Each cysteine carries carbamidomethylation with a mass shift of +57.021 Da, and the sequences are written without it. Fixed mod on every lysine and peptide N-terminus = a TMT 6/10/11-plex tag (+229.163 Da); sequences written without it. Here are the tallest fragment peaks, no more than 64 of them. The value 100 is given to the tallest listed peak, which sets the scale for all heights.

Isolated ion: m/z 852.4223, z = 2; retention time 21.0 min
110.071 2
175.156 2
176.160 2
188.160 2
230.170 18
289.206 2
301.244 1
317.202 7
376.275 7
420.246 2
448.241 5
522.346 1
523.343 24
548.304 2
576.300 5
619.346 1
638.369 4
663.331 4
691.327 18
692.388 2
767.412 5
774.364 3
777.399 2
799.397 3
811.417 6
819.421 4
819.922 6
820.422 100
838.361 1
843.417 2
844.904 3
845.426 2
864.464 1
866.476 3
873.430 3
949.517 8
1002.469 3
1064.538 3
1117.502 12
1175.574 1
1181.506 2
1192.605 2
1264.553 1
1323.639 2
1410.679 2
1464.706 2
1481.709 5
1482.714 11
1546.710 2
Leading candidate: SMQDM[Oxidation]VEDFK
Reliability: 99%
Modified residues: oxidation on M5 | Chemical formula: C67[13C]8H120N14[15N]2O24S2 | Theoretical neutral mass: 1702.8312 Da | Explained intensity: 80% | Cleavages seen: 9 of 9 | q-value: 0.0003 | Protein match: Type II alpha-keratin IIA (KRT5, Q6PVZ5) | Protein positions: 252-261 | Protein's organism: Gallus gallus | Precursor neutral mass: 1702.830 Da
Interpreted peaks:
ion	m/z
parent-CH4SO++	820.422
y2	523.343
intact tag	230.170
b4	691.327
b8-CH4SO	1117.502
y6-CH4SO	949.517
b1	317.202
y1	376.275
b2	448.241
y4	767.412
b3	576.300
y3	638.369
a4	663.331
b6-CH4SO	873.430
y7-CH4SO	1064.538
b5-CH4SO	774.364
b7-CH4SO	1002.469
y5	866.476
b8	1181.506
a3	548.304
parent-H2O++	843.417
a1	289.206
y8-CH4SO	1192.605
y9-CH4SO	1323.639
a2	420.246
b5	838.361

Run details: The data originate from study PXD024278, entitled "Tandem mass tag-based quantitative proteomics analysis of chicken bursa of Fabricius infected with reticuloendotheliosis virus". Sample organism: Gallus gallus. Sample conditions: strain: specific-pathogen-free chicken; material: bursa of Fabricius; fraction: 8. Enzymatic digestion was performed using trypsin. Mass spectrometer: Q Exactive Plus. Fragmentation method: HCD.